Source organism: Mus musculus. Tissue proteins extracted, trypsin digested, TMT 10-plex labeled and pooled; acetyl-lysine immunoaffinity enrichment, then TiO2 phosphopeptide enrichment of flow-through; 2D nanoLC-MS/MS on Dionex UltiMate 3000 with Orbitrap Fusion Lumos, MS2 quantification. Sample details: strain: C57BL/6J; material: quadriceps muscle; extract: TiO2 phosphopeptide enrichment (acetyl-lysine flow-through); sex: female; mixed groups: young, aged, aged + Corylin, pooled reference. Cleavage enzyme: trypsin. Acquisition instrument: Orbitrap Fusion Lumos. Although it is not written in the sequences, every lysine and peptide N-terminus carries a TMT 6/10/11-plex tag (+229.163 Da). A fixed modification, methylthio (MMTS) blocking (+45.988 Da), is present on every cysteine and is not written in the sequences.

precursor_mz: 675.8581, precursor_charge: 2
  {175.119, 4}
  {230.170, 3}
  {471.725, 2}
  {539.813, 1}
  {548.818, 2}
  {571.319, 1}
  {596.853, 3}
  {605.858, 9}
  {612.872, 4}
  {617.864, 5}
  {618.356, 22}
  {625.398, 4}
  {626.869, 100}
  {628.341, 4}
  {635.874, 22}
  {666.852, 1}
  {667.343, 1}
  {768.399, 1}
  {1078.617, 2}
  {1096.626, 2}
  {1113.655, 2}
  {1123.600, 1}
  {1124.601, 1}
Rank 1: VRAS[+79.9663]GPGLER (probable)
Calculated monoisotopic mass: 1349.7020 Da
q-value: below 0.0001
Protein's organism: Mus musculus
Precursor neutral mass: 1349.702 Da
Residues the ladder does not order: V1-S4, P6-E9
Assignments: y1 = 175.12 | y5 = 571.32 | y6 = 628.34 | y8-H3PO4 = 768.40 | b4-H3PO4 = 625.40 | b9-H3PO4 = 1078.62 | b9-H3PO4^2 = 539.81 | parent-H3PO4^2 = 626.87 | parent-H2O^2 = 666.85 | parent-NH3^2 = 667.34 | tag ion = 230.17